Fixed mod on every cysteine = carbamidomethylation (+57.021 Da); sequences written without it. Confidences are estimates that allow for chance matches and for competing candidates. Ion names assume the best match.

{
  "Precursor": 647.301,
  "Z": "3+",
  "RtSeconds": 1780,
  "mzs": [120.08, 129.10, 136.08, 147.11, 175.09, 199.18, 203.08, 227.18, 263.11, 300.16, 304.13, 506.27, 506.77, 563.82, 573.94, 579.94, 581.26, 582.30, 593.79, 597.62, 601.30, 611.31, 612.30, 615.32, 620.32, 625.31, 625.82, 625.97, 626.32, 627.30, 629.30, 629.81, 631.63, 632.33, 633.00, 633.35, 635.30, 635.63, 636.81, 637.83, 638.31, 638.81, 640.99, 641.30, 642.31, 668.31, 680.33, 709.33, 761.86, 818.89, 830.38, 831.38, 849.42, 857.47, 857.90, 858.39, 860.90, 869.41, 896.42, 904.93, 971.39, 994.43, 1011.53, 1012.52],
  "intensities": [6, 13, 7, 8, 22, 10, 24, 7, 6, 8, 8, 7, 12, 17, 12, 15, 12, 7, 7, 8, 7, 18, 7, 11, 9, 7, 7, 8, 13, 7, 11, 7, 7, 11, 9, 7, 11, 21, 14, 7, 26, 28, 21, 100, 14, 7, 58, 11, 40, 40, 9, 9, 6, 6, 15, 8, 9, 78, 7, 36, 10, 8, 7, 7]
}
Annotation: 147.11 -> y1, 601.30 -> y10++, 636.81 -> y11++, 680.33 -> y12++, 761.86 -> y13++, 818.89 -> y14++, 869.41 -> y15++, 579.94 -> y15+++, 904.93 -> y16++, 203.08 -> b2, 304.13 -> b3, 129.10 -> y1-H2O, 860.90 -> y15-NH3++, 896.42 -> y16-NH3++, 175.09 -> a2, 641.30 -> precursor-H2O+++, 120.08 -> immonium F, 136.08 -> immonium Y
Putative peptide: MATNYSANQYEKAFSSK
Probability correct: 99%
Molecular formula: C84H126N22O29S
Calculated monoisotopic mass: 1938.8782 Da
Cleavages seen: 8 of 16
Measured neutral mass: 1938.881 Da

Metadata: Sample conditions: run type: standard. The technique used to fragment the peptides was HCD. Sample: chemically synthesised peptides.